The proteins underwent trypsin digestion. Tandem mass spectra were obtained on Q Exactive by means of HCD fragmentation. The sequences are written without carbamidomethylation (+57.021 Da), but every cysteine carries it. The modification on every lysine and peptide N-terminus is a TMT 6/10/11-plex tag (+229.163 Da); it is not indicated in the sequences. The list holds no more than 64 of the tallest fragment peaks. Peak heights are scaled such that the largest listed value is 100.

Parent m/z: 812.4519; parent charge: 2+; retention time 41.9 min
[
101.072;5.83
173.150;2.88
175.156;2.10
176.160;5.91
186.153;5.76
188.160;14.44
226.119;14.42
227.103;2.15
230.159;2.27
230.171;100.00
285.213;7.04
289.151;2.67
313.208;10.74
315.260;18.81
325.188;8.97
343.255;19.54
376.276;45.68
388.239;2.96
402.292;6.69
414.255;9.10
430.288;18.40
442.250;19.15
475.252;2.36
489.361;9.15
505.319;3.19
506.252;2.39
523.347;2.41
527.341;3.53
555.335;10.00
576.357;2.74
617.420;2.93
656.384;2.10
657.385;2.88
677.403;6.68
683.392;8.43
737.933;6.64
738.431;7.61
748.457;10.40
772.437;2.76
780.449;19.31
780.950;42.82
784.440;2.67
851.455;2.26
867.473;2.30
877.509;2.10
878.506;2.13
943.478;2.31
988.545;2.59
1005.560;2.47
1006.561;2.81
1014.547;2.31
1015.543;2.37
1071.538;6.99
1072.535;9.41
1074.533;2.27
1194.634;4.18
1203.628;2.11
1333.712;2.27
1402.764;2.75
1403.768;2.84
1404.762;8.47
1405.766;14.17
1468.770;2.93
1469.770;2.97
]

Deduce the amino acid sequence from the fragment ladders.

Precursor record: m/z 812.4519 | charge 2+ | neutral mass 1622.889 Da.

y ions: C-terminus first, starting mass water plus a proton (19.018):
y1 376.276: +357.258 = K(+229.16)
y2 505.319: +129.043 = E
y3 576.357: +71.038 = A
y4 677.403: +101.046 = T
y5 867.473: +190.070 = W(+3.99)
y? 1194.634: +327.161 = an unread stretch
Going from the last y ion to the whole peptide (MH+): 429.26 = maybe A + E, or L/I + S, or T + V, after taking off the terminal +229.16; order not shown

b series, N-terminal residue first, counted from a proton (1.007):
b1 343.255: +342.248 = L/I with the terminal +229.16
b2 430.288: +87.033 = S
b3 527.341: +97.053 = P
b4 656.384: +129.043 = E

Across the two ladders, b 656.384 to the complement of y 867.473: 101.05 = T

The peptide that matches is LSPETW[+3.9949]TAEK, with a calculated mass of 1622.892 Da. The steps do not tell L from I, so the letters chosen there are not shown by the ladders.

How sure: fairly confident, 90%
Peak annotations: 230.171 is tag ion | 315.260 is a1 | 343.255 is b1 | 376.276 is y1 | 402.292 is a2 | 430.288 is b2 | 505.319 is y2 | 527.341 is b3 | 576.357 is y3 | 656.384 is b4 | 677.403 is y4 | 867.473 is y5 | 1194.634 is y8